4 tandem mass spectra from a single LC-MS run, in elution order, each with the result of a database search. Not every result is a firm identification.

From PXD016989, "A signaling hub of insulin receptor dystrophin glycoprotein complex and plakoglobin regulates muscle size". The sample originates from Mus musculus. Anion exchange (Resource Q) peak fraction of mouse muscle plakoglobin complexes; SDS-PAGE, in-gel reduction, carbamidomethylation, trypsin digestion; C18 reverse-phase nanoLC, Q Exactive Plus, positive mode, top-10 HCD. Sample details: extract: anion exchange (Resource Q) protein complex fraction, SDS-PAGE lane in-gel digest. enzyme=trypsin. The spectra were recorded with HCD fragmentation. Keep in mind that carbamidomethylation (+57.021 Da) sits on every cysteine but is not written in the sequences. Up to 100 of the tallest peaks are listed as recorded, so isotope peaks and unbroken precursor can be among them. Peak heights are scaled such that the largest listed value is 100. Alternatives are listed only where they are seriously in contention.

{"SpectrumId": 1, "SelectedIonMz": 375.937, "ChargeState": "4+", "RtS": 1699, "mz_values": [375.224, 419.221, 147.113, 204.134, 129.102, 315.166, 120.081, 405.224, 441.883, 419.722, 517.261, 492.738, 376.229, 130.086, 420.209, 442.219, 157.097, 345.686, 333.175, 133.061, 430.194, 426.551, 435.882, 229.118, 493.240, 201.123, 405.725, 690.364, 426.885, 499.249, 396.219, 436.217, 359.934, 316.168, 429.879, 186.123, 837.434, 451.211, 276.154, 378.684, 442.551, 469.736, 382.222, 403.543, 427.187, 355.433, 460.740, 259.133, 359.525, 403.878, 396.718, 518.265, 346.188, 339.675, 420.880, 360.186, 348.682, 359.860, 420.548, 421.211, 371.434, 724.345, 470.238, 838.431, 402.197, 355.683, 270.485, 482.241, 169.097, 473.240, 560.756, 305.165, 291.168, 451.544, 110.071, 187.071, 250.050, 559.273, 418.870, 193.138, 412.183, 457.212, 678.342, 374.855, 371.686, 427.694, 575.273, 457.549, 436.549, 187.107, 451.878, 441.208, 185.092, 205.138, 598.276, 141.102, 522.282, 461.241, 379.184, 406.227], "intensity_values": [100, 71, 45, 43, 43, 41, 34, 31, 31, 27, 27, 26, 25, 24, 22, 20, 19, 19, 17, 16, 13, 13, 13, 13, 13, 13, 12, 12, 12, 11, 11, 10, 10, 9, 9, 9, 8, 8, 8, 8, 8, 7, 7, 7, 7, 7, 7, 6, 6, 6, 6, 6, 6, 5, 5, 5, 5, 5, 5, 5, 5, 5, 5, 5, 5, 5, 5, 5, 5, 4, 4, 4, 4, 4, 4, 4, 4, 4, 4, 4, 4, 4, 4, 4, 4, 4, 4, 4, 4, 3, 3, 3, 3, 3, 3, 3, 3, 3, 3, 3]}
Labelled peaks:
- y1 +K, 147.113
- y2 +G, 204.134
- y3 +E, 333.175
- y4 +S, 420.209
- y5 +P, 517.261
- y5^2+, 259.133
- b2 +[Formyl]-LS, 229.118
- b4 +HR, 522.282
- b6 +PA, 690.364
- b6^2+, 345.686
- b7 +F, 837.434
- b7^2+, 419.221
- b8^2+ +M[Oxidation], 492.738
- y1-H2O, 129.102
- y1-NH3, 130.086
- y2-H2O, 186.123
- y2-NH3, 187.107
- y3-H2O, 315.166
- y4-H2O, 402.197
- y5-H2O, 499.249
- y10-H2O^2+, 559.273
- a2, 201.123
- prec-CH4SO^4+, 359.934
- prec-H2O^4+, 371.434
- PA-CO internal, 141.102
- PS-CO internal, 157.097
- PA internal, 169.097
- PS internal, 185.092
- EG internal, 187.071
- imm H, 110.071
- imm F, 120.081
- y2 M+1, 205.138
- y3-H2O M+1, 316.168
- b6^2+ M+1, 346.188
- prec-CH4SO^4+ M+1, 360.186
- prec-H2O^4+ M+1, 371.686
- b7^2+ M+1, 419.722
- y4 M+1, 421.211
- b8^2+ M+1, 493.240
- y5 M+1, 518.265
- b7 M+1, 838.431
Hits:
1. [Formyl]-LSHRPAFM[Oxidation]PSEGK [75%]
2. LS[Formyl]HRPAFM[Oxidation]PSEGK [15%]
Same sequence; the site is what is uncertain.

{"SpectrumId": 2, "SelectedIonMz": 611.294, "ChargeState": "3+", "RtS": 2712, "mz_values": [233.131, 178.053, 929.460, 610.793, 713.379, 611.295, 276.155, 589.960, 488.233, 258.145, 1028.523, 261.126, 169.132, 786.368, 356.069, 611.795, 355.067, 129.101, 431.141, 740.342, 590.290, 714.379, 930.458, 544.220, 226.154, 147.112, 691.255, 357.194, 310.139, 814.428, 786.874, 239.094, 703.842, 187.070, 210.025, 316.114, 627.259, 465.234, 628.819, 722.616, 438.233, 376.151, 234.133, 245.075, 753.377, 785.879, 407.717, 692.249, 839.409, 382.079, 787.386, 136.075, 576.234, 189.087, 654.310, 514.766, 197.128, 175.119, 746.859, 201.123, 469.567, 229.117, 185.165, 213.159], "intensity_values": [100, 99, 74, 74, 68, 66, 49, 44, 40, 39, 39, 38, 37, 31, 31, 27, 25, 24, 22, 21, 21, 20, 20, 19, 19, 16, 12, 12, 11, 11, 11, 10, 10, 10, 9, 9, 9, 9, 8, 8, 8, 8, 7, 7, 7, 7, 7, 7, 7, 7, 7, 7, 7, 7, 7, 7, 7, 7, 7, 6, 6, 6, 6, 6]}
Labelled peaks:
- y1 +K, 147.112
- y2 +E, 276.155
- y4 +PD, 488.233
- y6 +PK, 713.379
- y6^2+, 357.194
- y7 +T, 814.428
- y7^2+, 407.717
- y8 +N[Deamidated], 929.460
- y8^2+, 465.234
- y9 +V, 1028.523
- y9^2+, 514.766
- y11^2+ +DI, 628.819
- y14^2+ +DAE, 786.368
- b2 +M[Oxidation]L, 261.126
- b3 +D, 376.151
- b5 +AE, 576.234
- b6 +D, 691.255
- y1-H2O, 129.101
- y2-H2O, 258.145
- b2-CH4SO, 197.128
- b6-CH4SO, 627.259
- b7-CH4SO, 740.342
- b8-CH4SO, 839.409
- a2, 233.131
- prec-CH4SO^3+, 589.960
- IV-CO internal, 185.165
- DA internal, 187.070
- LD-CO internal, 201.123
- IV internal, 213.159
- PK internal, 226.154
- LD internal, 229.117
- ED internal, 245.075
- DAE internal, 316.114
- DAED internal, 431.141
- PKPD internal, 438.233
- a2 M+1, 234.133
- prec-CH4SO^3+ M+1, 590.290
- y6 M+1, 714.379
- y14^2+ M+1, 786.874
- y8 M+1, 930.458
Hits:
1. M[Oxidation]LDAEDIVN[Deamidated]TPKPDEK [99%]
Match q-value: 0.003

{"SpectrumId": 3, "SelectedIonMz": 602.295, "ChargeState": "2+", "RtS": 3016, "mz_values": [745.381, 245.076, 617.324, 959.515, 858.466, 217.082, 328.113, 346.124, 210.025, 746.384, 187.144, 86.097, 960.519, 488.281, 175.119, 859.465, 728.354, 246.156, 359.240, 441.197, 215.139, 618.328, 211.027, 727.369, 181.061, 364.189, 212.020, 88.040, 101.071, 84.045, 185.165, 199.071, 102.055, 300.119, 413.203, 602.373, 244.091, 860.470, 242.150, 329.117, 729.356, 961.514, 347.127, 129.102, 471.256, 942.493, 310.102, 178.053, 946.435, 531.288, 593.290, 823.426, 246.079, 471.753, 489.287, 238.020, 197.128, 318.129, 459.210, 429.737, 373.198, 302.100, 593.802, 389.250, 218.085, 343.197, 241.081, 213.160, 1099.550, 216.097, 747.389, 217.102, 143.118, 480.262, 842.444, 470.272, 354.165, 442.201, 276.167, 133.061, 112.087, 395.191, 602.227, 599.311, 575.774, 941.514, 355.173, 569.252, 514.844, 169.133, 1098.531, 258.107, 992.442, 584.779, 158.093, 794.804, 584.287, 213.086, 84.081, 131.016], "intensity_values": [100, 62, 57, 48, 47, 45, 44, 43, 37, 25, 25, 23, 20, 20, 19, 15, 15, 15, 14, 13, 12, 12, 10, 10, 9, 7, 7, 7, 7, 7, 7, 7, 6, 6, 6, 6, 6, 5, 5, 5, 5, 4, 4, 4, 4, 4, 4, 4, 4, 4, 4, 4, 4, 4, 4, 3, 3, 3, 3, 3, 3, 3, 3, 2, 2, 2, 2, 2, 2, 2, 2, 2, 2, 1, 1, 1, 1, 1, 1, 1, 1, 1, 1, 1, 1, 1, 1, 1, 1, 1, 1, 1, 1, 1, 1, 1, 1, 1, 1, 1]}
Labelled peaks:
- y1 +R, 175.119
- y2 +A, 246.156
- y3 +L, 359.240
- y4 +E, 488.281
- y5 +E, 617.324
- y6 +Q, 745.381
- y6^2+, 373.198
- y7 +L, 858.466
- y7^2+, 429.737
- y8 +T, 959.515
- y8^2+, 480.262
- b2 +DQ[Deamidated], 245.076
- b3 +T, 346.124
- b4 +L, 459.210
- y1-NH3, 158.093
- y4-H2O, 470.272
- y4-NH3, 471.256
- y5-H2O, 599.311
- y6-H2O, 727.369
- y6-NH3, 728.354
- y6-H2O^2+, 364.189
- y8-NH3, 942.493
- b3-H2O, 328.113
- b4-H2O, 441.197
- b5-H2O, 569.252
- a1, 88.040
- a2, 217.082
- a3, 318.129
- prec-H2O^2+, 593.290
- TL-CO internal, 187.144
- TL-H2O internal, 197.128
- TL internal, 215.139
- LQ internal, 242.150
- QE internal, 258.107
- TLQ internal, 343.197
- imm E-H2O, 84.045
- imm L/I, 86.097
- imm Q, 101.071
- imm E, 102.055
- imm R-NH3, 112.087
- a2 M+1, 218.085
- b2 M+1, 246.079
- b3-H2O M+1, 329.117
- b3 M+1, 347.127
- b4-H2O M+1, 442.201
- y4 M+1, 489.287
- y5 M+1, 618.328
- y6-NH3 M+1, 729.356
- y6 M+1, 746.384
- y6 M+2, 747.389
- y7 M+1, 859.465
- y7 M+2, 860.470
- y8 M+1, 960.519
- y8 M+2, 961.514
Hits:
1. DQ[Deamidated]TLQEELAR [98%]
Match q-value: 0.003

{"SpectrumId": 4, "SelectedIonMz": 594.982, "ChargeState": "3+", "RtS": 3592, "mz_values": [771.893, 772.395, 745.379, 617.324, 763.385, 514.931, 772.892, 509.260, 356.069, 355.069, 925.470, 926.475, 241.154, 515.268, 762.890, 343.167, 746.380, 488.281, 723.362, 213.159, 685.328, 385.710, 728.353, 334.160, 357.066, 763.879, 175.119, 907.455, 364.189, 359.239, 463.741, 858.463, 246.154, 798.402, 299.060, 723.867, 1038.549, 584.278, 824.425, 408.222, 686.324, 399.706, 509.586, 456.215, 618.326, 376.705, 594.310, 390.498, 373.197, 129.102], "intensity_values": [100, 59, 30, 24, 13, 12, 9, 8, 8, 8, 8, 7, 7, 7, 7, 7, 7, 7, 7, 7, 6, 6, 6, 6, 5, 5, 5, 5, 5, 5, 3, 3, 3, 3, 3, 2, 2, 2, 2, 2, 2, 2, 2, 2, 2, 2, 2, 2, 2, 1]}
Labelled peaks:
- y1 +R, 175.119
- y2 +A, 246.154
- y3 +L, 359.239
- y4 +E, 488.281
- y5 +E, 617.324
- y6 +Q, 745.379
- y6^2+, 373.197
- y7 +L, 858.463
- y12^2+, 723.362
- y13^2+ +P, 771.893
- y13^3+, 514.931
- b2 +[Formyl]-LV, 241.154
- b7, 824.425
- b8 +T, 925.470
- b9 +L, 1038.549
- y6-NH3, 728.353
- y6-H2O^2+, 364.189
- y13-H2O^2+, 762.890
- y13-NH3^2+, 763.385
- b8-H2O, 907.455
- a2, 213.159
- PSRD internal, 456.215
- PSRDQ internal, 584.278
- PSRDQT internal, 685.328
- y13^3+ M+1, 515.268
- y5 M+1, 618.326
- y12^2+ M+1, 723.867
- y6 M+1, 746.380
- y13^2+ M+1, 772.395
- y13^2+ M+2, 772.892
- b8 M+1, 926.475
Hits:
1. [Formyl]-LVPSRDQTLQEELAR [85%]
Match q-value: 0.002